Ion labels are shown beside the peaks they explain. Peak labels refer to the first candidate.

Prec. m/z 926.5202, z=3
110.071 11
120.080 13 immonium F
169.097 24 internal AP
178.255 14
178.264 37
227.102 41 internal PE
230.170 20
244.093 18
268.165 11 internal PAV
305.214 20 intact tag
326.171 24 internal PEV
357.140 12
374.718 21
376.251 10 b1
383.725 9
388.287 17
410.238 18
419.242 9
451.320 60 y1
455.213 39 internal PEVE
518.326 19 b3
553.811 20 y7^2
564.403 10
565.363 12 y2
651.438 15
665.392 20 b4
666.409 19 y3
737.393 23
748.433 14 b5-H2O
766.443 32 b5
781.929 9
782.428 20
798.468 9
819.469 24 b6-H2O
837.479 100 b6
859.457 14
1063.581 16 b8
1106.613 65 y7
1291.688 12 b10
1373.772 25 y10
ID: (+304.21)-AAAFTAPEVEIPAVPTNQTNK(+304.21)
Conf.: 0.99
Modifications: a TMTpro tag on the N-terminus and a TMTpro tag on K21
Theoretical neutral mass: 2776.5256 Da
Intensity explained: 68%
Cleavages seen: 12 of 20
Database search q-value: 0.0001
Observed mass: 2776.539 Da

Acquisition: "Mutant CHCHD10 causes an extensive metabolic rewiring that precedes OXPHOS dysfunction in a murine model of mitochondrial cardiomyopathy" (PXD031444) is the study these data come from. The sample originates from Mus musculus. The sample: material: heart. The sample was digested using trypsin. Measured on Orbitrap Fusion Lumos (HCD).